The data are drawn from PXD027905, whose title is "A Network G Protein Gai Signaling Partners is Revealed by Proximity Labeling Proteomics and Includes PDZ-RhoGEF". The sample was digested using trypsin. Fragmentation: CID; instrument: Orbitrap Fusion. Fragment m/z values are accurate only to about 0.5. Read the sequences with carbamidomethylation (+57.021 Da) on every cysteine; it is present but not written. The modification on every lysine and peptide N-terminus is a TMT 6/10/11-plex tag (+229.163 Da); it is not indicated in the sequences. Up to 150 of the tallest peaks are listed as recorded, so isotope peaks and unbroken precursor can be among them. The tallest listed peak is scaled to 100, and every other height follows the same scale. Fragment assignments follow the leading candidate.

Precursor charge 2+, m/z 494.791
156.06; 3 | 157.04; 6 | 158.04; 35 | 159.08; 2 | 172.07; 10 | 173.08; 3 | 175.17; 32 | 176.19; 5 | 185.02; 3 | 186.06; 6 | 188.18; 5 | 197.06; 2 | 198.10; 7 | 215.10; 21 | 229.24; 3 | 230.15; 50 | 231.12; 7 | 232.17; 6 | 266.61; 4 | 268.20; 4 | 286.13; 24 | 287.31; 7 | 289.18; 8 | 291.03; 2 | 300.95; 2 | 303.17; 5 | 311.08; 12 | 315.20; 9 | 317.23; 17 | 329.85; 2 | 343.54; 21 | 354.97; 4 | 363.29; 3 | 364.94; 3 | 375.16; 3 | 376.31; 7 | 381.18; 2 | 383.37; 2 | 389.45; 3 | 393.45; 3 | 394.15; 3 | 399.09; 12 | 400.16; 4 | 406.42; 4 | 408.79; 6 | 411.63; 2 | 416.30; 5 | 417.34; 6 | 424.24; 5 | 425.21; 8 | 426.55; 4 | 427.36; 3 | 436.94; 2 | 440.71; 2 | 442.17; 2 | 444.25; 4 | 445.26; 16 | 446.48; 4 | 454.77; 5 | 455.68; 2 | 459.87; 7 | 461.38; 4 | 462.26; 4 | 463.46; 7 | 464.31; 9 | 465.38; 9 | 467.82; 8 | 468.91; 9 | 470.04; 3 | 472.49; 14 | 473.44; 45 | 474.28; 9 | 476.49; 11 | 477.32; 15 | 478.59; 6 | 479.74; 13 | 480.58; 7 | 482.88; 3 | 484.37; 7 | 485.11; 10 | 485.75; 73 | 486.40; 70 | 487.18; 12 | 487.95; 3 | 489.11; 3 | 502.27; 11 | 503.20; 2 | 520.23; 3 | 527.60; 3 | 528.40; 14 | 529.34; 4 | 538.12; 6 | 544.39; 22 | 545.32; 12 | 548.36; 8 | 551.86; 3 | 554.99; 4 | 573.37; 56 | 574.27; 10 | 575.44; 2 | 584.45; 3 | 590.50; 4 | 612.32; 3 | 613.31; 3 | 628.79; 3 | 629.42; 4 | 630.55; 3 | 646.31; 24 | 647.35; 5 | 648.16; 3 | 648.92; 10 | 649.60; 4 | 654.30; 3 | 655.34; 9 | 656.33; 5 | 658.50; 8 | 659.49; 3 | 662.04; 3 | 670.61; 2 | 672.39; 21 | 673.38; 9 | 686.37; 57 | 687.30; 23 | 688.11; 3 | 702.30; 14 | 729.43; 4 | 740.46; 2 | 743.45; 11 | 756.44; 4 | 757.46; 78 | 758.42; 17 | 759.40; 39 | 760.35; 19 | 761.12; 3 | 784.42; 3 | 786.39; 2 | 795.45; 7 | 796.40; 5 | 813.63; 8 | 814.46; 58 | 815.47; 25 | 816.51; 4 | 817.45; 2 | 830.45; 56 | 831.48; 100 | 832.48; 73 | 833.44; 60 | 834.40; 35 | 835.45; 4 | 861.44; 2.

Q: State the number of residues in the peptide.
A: 8 amino acid residues.

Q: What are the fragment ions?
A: 757.46 [b6], 485.75 [p-H2O^2], 814.46 [b7], 686.37 [b5], 573.37 [b4], 175.17 [y1], 815.47 [b7 iso1], 286.13 [y3-NH3], 687.30 [b5 iso1], 544.39 [y6], 672.39 [y7], 215.10 [y2-NH3], 317.23 [b1], 758.42 [b6 iso1], 445.26 [b2], 502.27 [b3], 574.27 [b4 iso1], 655.34 [y7-NH3], 673.38 [y7 iso1], 289.18 [a1], 484.37 [b3-H2O], 232.17 [y2], 416.30 [y4], 303.17 [y3], 656.33 [y7-NH3 iso1], 740.46 [b6-NH3], 503.20 [b3 iso1]

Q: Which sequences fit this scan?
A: SQGALAGR 0.99

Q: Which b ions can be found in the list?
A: b1, b2, b3, b4, b5, b6 and b7.

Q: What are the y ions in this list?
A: y1, y2, y3, y4, y6 and y7.

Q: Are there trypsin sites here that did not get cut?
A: Count: 0.